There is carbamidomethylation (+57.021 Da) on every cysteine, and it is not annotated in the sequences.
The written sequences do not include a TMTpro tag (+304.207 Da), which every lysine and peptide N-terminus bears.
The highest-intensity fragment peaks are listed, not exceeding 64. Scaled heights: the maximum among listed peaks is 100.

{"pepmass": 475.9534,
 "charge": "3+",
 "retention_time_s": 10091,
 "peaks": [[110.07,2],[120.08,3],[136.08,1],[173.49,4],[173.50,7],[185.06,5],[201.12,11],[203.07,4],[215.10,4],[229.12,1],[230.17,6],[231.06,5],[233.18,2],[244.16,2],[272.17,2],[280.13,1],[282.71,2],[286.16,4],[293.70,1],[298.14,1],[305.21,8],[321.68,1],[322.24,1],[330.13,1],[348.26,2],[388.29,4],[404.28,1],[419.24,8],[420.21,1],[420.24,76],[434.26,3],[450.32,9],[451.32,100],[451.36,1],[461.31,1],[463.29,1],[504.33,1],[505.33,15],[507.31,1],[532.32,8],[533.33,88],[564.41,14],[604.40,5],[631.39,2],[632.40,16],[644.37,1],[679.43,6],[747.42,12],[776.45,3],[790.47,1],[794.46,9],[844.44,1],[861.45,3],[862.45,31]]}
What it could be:
  DLVDDLK, 0.99
PTMs: only the fixed ones; Chemical formula: C51[13C]14H110N10[15N]4O20; Precursor error: +0.8 ppm; Explained intensity: 82%; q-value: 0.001; Protein match: Annexin A5 (Anxa5, P48036); Precursor neutral mass: 1424.838 Da; Residues whose order the peaks leave open: none
Peak assignments:
ion	m/z
DL-CO internal	201.12
DD-CO internal	203.07
VD internal	215.10
DL internal	229.12
DD internal	231.06
y2^2	282.71
cleaved tag	305.21
VDD internal	330.13
b1	420.24
y1	451.32
a2	505.33
b2	533.33
y2	564.41
a3	604.40
b3	632.40
y3	679.43
b4	747.42
y4-H2O	776.45
y4	794.46
b5-H2O	844.44
b5	862.45

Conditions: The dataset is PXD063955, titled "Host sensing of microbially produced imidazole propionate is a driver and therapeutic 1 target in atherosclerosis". This one is from Mus musculus. For digestion, trypsin was used. The measurements used Orbitrap Fusion as the mass spectrometer and HCD for fragmentation.